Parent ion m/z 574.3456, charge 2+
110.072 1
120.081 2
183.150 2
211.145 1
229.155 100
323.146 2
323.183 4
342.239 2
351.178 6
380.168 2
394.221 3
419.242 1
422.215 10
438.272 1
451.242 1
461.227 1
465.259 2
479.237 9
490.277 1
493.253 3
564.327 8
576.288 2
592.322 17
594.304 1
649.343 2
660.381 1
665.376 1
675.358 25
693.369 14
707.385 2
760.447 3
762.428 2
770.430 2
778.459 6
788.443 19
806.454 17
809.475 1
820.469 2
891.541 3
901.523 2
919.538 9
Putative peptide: VGGHAGITIIPL
Confidence: confident
PTMs: none
Formula: C53H90N14O14
Bonds covered: 7 of 11
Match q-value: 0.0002
Protein match: Malate dehydrogenase, mitochondrial (mdh-2, O02640)
Position in protein: 201-212
Neutral mass: 1146.677 Da
Cleavage: one end was not made by the enzyme
Stretches of unproven order: V1-H4, P11-L12
Peak annotations: 110.072 = imm(H), 211.145 = y2-H2O, 229.155 = y2, 323.146 = int. GGHA, 323.183 = a4, 342.239 = y3, 351.178 = b4, 394.221 = a5, 422.215 = b5, 451.242 = a6, 461.227 = b6-H2O, 479.237 = b6, 564.327 = a7, 592.322 = b7, 665.376 = a8, 675.358 = b8-H2O, 693.369 = b8, 778.459 = a9, 788.443 = b9-H2O, 806.454 = b9, 891.541 = a10, 901.523 = b10-H2O, 919.538 = b10

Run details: The sample originates from Caenorhabditis elegans. Experimental condition: strain: syp-4::ha(ie29); gfp::cosa-1(meIs8); genotype: HA-tagged SYP-4, GFP-tagged COSA-1; material: meiotic nuclei from germline; time: young adult (48 hours after L1); medium: peptone-enriched nematode growth medium with E. coli OP50; treatment: bait: anti-HA antibody (SYP-4::HA); extract: anti-HA immunoprecipitation, in-gel digestion. Peptides were generated by digestion with chymotrypsin.